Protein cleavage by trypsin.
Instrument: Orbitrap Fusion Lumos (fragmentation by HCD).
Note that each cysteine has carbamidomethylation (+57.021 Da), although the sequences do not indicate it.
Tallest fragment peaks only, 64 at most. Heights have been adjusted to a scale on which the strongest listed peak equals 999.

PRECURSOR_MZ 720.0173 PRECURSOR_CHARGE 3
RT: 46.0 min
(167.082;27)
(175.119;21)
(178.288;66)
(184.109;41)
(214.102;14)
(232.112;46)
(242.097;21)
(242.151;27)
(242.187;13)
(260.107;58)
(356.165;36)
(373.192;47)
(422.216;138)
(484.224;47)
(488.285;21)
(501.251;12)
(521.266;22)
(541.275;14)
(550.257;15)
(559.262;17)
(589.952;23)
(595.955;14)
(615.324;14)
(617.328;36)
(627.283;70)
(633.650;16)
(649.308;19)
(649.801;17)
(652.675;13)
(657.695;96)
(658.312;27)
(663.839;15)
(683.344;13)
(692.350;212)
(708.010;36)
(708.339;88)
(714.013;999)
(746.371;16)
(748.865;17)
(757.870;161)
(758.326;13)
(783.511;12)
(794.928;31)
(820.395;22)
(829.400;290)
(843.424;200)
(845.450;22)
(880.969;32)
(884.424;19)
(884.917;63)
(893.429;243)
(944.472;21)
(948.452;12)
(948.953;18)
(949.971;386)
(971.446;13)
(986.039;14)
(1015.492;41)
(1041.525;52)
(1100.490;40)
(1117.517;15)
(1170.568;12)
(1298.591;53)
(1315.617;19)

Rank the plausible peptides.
{"QMLQE(+14.02)MGREPTPEELAER": 0.90}

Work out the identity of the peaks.
  175.119 y1
  232.112 a2
  242.097 b2-H2O
  242.151 int LQ
  260.107 b2
  356.165 b3-NH3
  373.192 b3
  422.216 y7++
  484.224 b4-NH3
  488.285 y4
  501.251 b4
  521.266 y9++
  550.257 b9-H2O++
  559.262 b9++
  595.955 y15+++
  617.328 y5
  627.283 b5-NH3
  633.650 y16+++
  649.308 b11-H2O++
  649.801 b11-NH3++
  658.312 b11++
  663.839 y11++
  683.344 y12-H2O++
  692.350 y12++
  714.013 parent-H2O+++
  746.371 y6
  748.865 y13-H2O++
  757.870 y13++
  758.326 b6-NH3
  820.395 y14-H2O++
  829.400 y14++
  843.424 y7
  884.424 y15-H2O++
  884.917 y15-NH3++
  893.429 y15++
  944.472 y8
  949.971 y16++
  971.446 b8-NH3
  1015.492 y17++
  1041.525 y9
  1100.490 b9-NH3
  1117.517 b9
  1170.568 y10
  1298.591 b11-NH3
  1315.617 b11